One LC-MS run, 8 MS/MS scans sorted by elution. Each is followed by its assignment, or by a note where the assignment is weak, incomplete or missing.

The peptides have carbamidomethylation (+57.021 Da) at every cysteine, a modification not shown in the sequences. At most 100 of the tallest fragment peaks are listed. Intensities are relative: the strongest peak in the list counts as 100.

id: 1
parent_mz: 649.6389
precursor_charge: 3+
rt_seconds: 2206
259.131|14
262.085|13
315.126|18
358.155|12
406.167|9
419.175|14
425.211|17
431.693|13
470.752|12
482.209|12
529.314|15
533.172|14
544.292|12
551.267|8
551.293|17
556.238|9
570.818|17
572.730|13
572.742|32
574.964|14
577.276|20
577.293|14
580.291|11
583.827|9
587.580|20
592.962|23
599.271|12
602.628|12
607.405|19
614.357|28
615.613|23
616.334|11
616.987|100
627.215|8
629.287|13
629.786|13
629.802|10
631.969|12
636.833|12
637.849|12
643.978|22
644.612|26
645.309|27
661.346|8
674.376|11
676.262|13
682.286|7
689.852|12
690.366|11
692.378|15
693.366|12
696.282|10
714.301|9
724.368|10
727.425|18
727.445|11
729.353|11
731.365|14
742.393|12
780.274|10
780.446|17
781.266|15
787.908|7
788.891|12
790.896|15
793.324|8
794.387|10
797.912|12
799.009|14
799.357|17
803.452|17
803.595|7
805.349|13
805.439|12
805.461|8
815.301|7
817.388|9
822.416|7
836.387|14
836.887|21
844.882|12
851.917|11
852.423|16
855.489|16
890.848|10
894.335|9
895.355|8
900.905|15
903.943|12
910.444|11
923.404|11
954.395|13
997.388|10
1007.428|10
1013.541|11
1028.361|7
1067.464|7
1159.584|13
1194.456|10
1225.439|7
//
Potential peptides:
  AGS[Phospho]PERESIHILSVDEK, 0.70
  AGSPERES[Phospho]IHILSVDEK, 0.30
Ions assigned, assuming the first: 616.987 p-H3PO4^3 | 572.742 b10^2 | 643.978 p-NH3^3 | 836.887 b15^2 13C | 577.276 y5 | 570.818 y10^2 | 803.452 y7 | 551.293 y14^3 | 852.423 b16-H3PO4^2 13C | 900.905 b16^2 | 259.131 y2-NH3 | 836.387 b15^2 | 629.287 b11^2 | 629.786 b11^2 13C | 1159.584 b11-H3PO4 | 636.833 b12-H3PO4^2 | 470.752 y8^2 | 580.291 b6-H3PO4 | 851.917 b16-H3PO4^2 | 690.366 y6 | 729.353 b13^2 | 1007.428 b9 | 894.335 b8

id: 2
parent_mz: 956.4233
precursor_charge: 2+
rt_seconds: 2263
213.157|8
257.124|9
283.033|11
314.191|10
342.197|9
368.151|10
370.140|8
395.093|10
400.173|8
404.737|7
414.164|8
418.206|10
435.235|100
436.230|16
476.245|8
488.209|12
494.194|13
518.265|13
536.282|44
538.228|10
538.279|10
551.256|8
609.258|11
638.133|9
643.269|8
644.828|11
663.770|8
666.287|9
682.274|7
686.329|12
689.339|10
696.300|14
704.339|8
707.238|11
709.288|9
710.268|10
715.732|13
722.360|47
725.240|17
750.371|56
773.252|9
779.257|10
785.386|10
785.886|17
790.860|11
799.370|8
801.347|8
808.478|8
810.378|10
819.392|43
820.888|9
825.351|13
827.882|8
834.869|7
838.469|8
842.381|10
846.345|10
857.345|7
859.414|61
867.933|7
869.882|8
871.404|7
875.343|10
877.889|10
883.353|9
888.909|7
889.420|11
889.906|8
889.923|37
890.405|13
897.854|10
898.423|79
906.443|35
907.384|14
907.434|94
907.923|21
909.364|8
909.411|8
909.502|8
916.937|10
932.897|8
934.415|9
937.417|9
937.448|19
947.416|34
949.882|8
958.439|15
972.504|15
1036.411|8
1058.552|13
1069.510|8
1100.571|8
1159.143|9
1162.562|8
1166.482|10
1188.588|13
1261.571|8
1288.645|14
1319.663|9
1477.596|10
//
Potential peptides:
  GTSS[Phospho]PNTSQIHWTPYR, 0.75
  GTS[Phospho]SPNTSQIHWTPYR, 0.10
  GT[Phospho]SSPNTSQIHWTPYR, 0.10
Ions assigned, assuming the first: 435.235 y3 | 907.434 p-H3PO4^2 | 859.414 y6 | 750.371 y12^2 | 722.360 y5 | 536.282 y4 | 947.416 p-H2O^2 | 725.240 b7 | 972.504 y7 | 1288.645 y10 | 825.351 y13-NH3^2 | 518.265 y4-H2O | 707.238 b7-H2O | 644.828 y10^2 | 418.206 y3-NH3 | 538.279 IHWT internal | 842.381 y6-NH3 | 395.093 b4-H2O | 1477.596 b13 | 1100.571 y8 | 704.339 y5-H2O | 1036.411 b10-NH3

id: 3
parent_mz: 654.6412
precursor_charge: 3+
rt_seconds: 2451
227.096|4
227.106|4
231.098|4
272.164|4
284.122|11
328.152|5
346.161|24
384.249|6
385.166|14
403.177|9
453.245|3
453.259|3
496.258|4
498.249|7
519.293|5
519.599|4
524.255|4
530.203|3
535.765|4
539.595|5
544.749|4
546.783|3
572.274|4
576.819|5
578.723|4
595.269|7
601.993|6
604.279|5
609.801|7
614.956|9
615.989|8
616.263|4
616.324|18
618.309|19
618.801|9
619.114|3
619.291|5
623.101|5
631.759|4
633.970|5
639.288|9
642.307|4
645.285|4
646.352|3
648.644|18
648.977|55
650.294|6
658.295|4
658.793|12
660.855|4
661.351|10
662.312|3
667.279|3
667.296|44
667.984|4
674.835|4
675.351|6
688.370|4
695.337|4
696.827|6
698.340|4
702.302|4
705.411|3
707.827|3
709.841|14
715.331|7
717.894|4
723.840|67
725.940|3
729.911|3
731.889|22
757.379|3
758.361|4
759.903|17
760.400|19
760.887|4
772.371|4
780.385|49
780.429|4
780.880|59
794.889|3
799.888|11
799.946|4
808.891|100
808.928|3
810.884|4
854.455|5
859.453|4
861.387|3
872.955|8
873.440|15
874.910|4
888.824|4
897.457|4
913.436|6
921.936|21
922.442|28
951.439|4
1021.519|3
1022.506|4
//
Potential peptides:
  RQVSAS[Phospho]ELHTSGILGPET, 0.65
  RQVS[Phospho]ASELHTSGILGPET, 0.25
Ions assigned, assuming the first: 808.891 b15^2 | 723.840 b13^2 | 780.880 b14^2 13C | 648.977 p-NH3^3 | 780.385 b14^2 | 667.296 b12^2 | 922.442 b17^2 13C | 346.161 y3 | 921.936 b17^2 | 618.309 b12-H3PO4^2 | 760.400 b15-H3PO4^2 13C | 648.644 p-H2O^3 | 759.903 b15-H3PO4^2 | 385.166 y4-H2O | 658.793 b12-NH3^2 | 799.888 b15-H2O^2 | 284.122 GPE internal | 403.177 y4 | 872.955 b17-H3PO4^2 | 595.269 b10^2 | 498.249 y5-H2O | 715.331 b13-NH3^2 | 913.436 b17-NH3^2 | 328.152 y3-H2O | 231.098 y2-H2O | 951.439 b8 | 544.749 b9^2 | 658.295 b12-H2O^2 | 453.259 b4-H2O

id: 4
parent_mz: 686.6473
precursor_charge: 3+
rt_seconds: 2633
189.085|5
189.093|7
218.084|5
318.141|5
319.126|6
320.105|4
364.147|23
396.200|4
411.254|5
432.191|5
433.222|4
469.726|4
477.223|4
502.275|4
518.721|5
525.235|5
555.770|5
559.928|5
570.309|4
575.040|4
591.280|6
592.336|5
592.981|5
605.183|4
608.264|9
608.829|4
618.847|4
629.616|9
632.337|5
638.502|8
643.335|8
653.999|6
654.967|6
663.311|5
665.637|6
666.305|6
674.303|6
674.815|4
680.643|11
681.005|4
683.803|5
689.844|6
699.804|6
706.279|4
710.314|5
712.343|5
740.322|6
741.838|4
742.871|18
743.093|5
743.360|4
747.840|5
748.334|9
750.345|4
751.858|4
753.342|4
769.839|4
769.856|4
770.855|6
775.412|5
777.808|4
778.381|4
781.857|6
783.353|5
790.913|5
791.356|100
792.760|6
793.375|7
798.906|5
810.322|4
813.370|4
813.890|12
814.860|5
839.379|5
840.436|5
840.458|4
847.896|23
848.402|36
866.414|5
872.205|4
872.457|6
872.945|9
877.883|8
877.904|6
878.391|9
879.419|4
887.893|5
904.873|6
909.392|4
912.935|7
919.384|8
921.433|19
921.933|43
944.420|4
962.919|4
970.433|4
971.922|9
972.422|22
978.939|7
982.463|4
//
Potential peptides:
  TDFLSQEGLEKS[Phospho]PEEIR, 0.99
Ions assigned: 791.356 y13^2 | 848.402 y14^2 13C | 364.147 b3 | 847.896 y14^2 | 921.433 y15^2 | 680.643 p-H2O^3 | 878.391 b8 | 643.335 y5 | 978.939 y16^2 | 674.303 b6-H2O | 653.999 p-H3PO4^3 | 189.085 a2 | 839.379 y14-NH3^2 | 798.906 y14-H3PO4^2 | 747.840 y12^2 | 525.235 y8-H2O^2 | 683.803 y11^2 | 477.223 b4 | 840.458 y7-H3PO4 | 674.815 y11-H2O^2 | 810.322 y6 | 970.433 y16-NH3^2 | 570.309 y10-H3PO4^2

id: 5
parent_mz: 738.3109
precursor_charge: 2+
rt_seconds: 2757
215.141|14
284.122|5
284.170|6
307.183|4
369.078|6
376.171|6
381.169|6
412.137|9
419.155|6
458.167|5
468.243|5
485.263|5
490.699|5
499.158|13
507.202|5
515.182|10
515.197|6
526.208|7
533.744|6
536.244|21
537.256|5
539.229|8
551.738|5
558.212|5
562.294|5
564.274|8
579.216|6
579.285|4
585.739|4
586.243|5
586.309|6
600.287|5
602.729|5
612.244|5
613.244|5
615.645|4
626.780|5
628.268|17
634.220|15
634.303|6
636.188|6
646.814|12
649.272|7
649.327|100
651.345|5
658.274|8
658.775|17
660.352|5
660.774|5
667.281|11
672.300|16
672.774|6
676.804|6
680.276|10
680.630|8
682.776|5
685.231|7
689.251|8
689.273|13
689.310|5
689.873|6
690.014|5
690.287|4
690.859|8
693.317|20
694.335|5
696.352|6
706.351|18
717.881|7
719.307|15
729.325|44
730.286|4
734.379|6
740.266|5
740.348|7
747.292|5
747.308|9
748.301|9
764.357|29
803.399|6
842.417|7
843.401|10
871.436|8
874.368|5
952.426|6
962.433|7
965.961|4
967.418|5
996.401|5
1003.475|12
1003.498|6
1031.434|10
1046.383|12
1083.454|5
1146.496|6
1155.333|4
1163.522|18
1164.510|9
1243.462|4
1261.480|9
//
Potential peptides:
  SNS[Phospho]PPALGPEACPV, 0.75
  S[Phospho]NSPPALGPEACPV, 0.25
Ions assigned, assuming the first: 649.327 b7-H3PO4 | 729.325 y7 | 536.244 b6-H3PO4 | 1163.522 b12-H3PO4 | 706.351 b8-H3PO4 | 672.300 y6 | 634.220 b6 | 719.307 a7 | 215.141 y2 | 1003.475 b11-H3PO4 | 1261.480 b12 | 747.308 b7 | 842.417 y8 | 803.399 b9-H3PO4 | 369.078 b3 | 284.122 GPE internal | 1083.454 b11-H2O | 458.167 PEAC internal | 730.286 b7-NH3 | 1243.462 b12-H2O

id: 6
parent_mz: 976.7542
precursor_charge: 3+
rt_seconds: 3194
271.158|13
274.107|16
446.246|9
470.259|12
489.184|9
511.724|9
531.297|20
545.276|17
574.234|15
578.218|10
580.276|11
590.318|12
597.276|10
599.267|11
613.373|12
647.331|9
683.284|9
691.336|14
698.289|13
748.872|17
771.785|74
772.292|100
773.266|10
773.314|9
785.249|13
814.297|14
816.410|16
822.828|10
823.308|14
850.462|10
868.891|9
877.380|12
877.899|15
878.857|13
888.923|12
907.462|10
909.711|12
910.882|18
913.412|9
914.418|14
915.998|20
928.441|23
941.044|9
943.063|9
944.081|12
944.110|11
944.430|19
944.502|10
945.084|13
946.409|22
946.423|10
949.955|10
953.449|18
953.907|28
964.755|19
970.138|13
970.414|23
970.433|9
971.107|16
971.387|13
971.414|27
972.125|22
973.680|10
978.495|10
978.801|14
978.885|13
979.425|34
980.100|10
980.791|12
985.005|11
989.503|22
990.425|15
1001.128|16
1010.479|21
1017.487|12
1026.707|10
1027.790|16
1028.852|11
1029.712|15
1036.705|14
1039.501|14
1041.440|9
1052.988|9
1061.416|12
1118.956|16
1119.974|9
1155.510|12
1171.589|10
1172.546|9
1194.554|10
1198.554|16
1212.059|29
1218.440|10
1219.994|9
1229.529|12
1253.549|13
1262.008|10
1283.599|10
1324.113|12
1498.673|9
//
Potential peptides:
  LSCLFAGPHSTLTPPCS[Phospho]PPEDGLCPH at M+1, 0.45
  LSCLFAGPHSTLT[Phospho]PPCSPPEDGLCPH at M+1, 0.10
  other, 0.45
Ions assigned, assuming the first: 772.292 y13^2 13C | 771.785 y13^2 | 953.907 b17^2 | 970.414 p-H2O^3 | 953.449 b18-H3PO4^2 | 698.289 y6 | 878.857 y15^2 | 909.711 y24^3 | 773.314 y14-H3PO4^2 | 1041.440 y18^2

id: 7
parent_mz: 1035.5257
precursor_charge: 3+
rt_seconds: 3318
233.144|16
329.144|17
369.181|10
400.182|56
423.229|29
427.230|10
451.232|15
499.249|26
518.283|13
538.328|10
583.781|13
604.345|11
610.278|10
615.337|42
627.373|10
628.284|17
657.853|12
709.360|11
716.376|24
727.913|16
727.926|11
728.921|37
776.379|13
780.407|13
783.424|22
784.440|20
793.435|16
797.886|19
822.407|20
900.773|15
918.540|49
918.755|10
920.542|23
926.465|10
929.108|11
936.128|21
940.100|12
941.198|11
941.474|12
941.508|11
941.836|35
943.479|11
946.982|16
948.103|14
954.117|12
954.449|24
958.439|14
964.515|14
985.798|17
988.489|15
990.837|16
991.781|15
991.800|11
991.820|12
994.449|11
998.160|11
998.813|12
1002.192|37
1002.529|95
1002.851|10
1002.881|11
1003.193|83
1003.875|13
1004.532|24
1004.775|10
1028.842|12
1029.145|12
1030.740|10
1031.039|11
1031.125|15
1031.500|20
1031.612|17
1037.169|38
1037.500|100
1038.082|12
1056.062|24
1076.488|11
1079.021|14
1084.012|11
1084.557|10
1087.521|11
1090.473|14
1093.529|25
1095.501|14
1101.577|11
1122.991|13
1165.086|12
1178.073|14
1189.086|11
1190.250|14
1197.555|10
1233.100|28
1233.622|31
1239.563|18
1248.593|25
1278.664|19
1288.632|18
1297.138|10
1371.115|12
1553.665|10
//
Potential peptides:
  N[Deamidated]SPGLGSLVS[Phospho]PHGPHMPPAASIPPPPGLGGVK at M+1, 0.15
  NSPGLGSLVS[Phospho]PHGPHMPPAASIPPPPGLGGVK at M+2, 0.15
  NS[Phospho]PGLGSLVSPHGPHMPPAASIPPPPGLGGVK at M+2, 0.05
  other, 0.65
Ions assigned, assuming the first: 1002.529 p-H3PO4^3 | 918.540 y10 | 1093.529 b22^2 | 1056.062 y22^2 | 784.440 y17-H2O^2 | 1031.612 y11 | 793.435 y17^2 | 1090.473 b11 | 776.379 b16-H3PO4^2 | 727.926 y16^2 | 1189.086 y24^2 | 709.360 b8-H2O | 627.373 y7

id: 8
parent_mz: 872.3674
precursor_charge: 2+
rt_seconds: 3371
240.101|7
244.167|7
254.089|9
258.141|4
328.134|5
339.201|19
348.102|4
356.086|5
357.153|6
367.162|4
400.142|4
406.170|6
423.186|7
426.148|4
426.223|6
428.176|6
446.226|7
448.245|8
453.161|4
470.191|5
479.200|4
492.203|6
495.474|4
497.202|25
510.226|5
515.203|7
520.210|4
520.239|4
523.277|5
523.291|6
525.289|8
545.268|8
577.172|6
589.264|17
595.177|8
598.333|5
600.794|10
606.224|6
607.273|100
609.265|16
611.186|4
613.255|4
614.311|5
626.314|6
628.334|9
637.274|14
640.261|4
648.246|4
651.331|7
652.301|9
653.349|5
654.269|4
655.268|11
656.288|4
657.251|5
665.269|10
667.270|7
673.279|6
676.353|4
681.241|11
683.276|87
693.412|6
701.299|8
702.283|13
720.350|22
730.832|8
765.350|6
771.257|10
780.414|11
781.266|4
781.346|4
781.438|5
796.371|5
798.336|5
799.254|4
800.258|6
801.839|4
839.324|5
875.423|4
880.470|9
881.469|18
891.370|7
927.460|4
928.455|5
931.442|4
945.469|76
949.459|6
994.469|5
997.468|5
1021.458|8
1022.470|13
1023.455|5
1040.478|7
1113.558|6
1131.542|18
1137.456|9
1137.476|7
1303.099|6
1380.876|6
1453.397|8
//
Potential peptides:
  STS[Phospho]EGAWPQLPSGLSM[Oxidation], 0.45
  S[Phospho]TSEGAWPQLPSGLSM[Oxidation], 0.40
  ST[Phospho]SEGAWPQLPSGLSM[Oxidation], 0.15
Ions assigned, assuming the first: 607.273 y6 | 945.469 y9 | 720.350 y7 | 339.201 PQL internal | 881.469 y9-CH4SO | 1131.542 y10 | 589.264 y6-H2O | 1137.456 b10 | 701.299 b7-H3PO4 | 595.177 b6-H2O | 515.203 b6-H3PO4 | 446.226 y5-CH4SO | 423.186 y4 | 1113.558 y10-H2O | 492.203 y5-H2O | 356.086 b3 | 510.226 y5 | 798.336 b8-H3PO4 | 928.455 y9-NH3 | 927.460 y9-H2O | 258.141 SGL internal | 799.254 b7 | 781.266 b7-H2O

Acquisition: The biological material was derived from Homo sapiens. The digest was prepared with trypsin. Tandem mass spectra were obtained on autoflex.